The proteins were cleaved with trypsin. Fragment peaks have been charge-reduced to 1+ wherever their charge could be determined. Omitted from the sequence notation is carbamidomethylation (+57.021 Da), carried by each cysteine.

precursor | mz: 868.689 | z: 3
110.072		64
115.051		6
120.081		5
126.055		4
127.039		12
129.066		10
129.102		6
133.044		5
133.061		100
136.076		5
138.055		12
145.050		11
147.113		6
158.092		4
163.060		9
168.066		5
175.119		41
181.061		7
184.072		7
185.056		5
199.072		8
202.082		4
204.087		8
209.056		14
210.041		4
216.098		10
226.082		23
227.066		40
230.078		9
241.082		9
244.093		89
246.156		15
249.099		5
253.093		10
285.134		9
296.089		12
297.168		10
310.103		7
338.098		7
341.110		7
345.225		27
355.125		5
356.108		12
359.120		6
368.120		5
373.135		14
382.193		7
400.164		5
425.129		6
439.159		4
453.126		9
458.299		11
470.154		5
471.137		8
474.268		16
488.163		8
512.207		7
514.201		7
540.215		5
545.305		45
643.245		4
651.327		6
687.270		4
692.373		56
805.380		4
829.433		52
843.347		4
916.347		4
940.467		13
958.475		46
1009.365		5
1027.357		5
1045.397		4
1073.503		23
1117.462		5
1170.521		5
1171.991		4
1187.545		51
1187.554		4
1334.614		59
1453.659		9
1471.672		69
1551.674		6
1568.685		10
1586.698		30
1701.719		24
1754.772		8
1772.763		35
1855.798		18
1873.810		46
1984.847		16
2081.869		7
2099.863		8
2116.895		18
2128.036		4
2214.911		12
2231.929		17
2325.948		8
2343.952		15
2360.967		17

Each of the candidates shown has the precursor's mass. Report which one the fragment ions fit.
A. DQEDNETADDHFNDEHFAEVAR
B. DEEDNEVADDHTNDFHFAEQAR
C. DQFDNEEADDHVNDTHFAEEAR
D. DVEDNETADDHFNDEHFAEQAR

Choice A, DQEDNETADDHFNDEHFAEVAR.

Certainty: 0.99
Peaks accounted for: 244.09 is b2 | 1471.67 is y12 | 110.07 is immonium H | 1334.61 is y11 | 692.37 is y6 | 829.43 is y7 | 1187.55 is y10 | 1873.81 is y16 | 958.48 is y8 | 545.31 is y5 | 175.12 is y1 | 227.07 is b2-17 | 1772.76 is y15 | 1586.70 is y13 | 345.23 is y3 | 1701.72 is y14 | 226.08 is b2-18 | 1073.50 is y9 | 2116.90 is y18 | 1855.80 is y16-18 | 2231.93 is y19 | 2360.97 is y20 | 474.27 is y4 | 1984.85 is y17-18 | 246.16 is y2 | 2343.95 is y20-17 | 373.14 is b3 | 940.47 is y8-18 | 356.11 is b3-17 | 2214.91 is y19-17 | 216.10 is a2 | 1568.69 is y13-18 | 253.09 is int(DH) | 1453.66 is y12-18 | 285.13 is int(HF) | 230.08 is int(DN) | 2099.86 is y18-17 | 471.14 is b4-17 | 488.16 is b4 | 341.11 is int(EDN-18) | 359.12 is int(EDN) | 1170.52 is y10-17 | 368.12 is int(DDH) | 355.13 is b3-18 | 470.15 is b4-18 | 120.08 is immonium F | 400.16 is int(DHF) | 158.09 is y1-17 | 439.16 is int(ADDH) | 202.08 is int(DN-28) | 1171.99 is y20-18(2+)